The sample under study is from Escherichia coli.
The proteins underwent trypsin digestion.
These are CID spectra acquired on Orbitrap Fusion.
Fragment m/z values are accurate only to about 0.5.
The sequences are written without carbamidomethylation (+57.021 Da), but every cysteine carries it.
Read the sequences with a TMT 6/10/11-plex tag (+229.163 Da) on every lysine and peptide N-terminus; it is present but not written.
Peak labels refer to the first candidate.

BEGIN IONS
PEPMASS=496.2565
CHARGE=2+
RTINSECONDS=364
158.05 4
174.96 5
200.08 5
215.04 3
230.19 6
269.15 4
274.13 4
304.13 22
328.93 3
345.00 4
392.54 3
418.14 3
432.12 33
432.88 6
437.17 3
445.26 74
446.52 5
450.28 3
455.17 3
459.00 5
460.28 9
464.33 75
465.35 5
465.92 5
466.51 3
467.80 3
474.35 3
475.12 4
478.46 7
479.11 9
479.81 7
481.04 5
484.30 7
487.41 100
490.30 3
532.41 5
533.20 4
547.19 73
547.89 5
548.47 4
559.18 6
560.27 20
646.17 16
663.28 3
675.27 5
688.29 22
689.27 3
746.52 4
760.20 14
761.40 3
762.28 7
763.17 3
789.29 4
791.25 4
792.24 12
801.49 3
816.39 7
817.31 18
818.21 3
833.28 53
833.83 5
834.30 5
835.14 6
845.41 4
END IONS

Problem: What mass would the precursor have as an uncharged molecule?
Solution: Neutral mass: 990.498 Da; formula: (m/z − 1.00728) × 2.

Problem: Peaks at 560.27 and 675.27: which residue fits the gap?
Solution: gap=115.00; residue=aspartate (D); residue mass=115.03

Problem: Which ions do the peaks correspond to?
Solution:
- 174.96: y1 +R
- 445.26: y4 +VNG
- 560.27: y5 +D
- 675.27: y6 +D
- 432.12: b2 +SD
- 547.19: b3 +D
- 646.17: b4 +V
- 760.20: b5 +N
- 817.31: b6 +G
- 158.05: y1-NH3
- 215.04: y2-NH3
- 487.41: p-H2O++
- 818.21: b6 M+1

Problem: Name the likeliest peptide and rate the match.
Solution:
1. SDDVNGR - 99%

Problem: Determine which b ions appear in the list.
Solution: b2, b3, b4, b5 and b6.

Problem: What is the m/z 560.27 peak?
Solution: The signal at m/z 560.27 is annotated y5: the last 5 residues (DVNGR), charge 1+.

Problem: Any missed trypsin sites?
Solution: Zero.